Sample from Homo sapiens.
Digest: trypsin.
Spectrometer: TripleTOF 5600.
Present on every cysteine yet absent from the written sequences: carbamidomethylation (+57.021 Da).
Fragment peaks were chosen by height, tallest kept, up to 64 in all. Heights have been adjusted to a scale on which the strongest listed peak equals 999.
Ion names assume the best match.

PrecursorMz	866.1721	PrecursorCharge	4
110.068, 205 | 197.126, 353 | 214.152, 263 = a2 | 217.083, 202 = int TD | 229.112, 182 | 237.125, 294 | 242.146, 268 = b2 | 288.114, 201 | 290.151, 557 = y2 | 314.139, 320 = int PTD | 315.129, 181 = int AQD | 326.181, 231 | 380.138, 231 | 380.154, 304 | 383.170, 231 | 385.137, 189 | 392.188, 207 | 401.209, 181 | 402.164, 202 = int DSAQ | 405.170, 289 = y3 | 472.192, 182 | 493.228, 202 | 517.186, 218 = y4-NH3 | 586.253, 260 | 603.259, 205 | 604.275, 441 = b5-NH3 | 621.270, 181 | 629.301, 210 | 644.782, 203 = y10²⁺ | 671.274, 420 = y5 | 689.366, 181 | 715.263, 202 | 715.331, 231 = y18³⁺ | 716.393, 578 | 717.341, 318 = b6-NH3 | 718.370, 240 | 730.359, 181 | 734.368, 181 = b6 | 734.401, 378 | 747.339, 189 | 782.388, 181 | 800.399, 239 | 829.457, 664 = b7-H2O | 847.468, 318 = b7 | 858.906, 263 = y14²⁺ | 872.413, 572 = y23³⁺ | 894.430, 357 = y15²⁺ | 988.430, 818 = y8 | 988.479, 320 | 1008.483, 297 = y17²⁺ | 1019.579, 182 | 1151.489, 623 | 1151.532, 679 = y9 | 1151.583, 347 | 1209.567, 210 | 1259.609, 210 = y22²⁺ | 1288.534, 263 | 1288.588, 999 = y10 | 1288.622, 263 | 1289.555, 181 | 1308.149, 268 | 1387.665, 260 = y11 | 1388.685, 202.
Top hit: QLTYDLLPTDSAQDLASELVHYGFLHEDDR 0.90
Modified residues: none
Elemental formula: C153H229N39O53
Precursor error: +4.9 ppm
Share of listed intensity explained: 51%
Cleavages seen: 15 of 29
Protein's organism: Homo sapiens
Neutral mass: 3460.659 Da
Order not shown by the fragments: Q1-L2, T3-L6, T9-A12, D14-L15, S17-L19, G23-L25, H26-E27, D29-R30